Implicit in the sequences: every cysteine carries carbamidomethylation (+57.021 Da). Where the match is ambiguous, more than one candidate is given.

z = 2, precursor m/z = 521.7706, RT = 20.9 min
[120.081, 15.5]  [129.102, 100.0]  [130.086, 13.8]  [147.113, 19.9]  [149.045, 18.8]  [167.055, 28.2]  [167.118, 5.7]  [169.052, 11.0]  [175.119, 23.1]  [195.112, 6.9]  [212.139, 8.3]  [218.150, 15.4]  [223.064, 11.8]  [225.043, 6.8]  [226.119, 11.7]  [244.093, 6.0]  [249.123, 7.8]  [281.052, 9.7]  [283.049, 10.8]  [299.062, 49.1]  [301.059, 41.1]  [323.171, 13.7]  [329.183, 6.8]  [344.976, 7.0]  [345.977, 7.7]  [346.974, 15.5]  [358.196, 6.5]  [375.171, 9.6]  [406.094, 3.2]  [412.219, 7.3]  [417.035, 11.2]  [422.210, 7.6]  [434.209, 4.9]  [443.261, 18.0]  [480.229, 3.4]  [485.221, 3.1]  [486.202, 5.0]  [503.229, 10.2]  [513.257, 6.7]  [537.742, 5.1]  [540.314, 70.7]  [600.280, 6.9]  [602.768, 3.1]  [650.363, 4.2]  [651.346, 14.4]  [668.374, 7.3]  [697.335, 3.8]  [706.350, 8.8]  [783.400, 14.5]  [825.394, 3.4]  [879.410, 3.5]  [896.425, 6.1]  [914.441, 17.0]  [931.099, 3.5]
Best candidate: KMDQPPQAK
How sure: almost certain, 99%
Close rivals: none in contention
Share of listed intensity explained: 50%
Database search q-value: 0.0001
Order not fixed by the main ion series: none
Annotation: 129.10 (y1-H2O), 130.09 (y1-NH3), 147.11 (y1), 218.15 (y2), 323.17 (internal QPP), 329.18 (y3-NH3), 375.17 (b3), 443.26 (y4), 485.22 (b4-H2O), 486.20 (b4-NH3), 503.23 (b4), 513.26 (precursor-NH3++), 540.31 (y5), 600.28 (b5), 651.35 (y6-NH3), 668.37 (y6), 697.34 (b6), 783.40 (y7), 825.39 (b7), 879.41 (b8-NH3), 896.43 (b8), 914.44 (y8)

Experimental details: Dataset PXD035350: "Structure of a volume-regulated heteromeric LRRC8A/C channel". Species in the dataset: Homo sapiens and Mus musculus. Digest: trypsin. The instrument in this experiment was Orbitrap Exploris 480.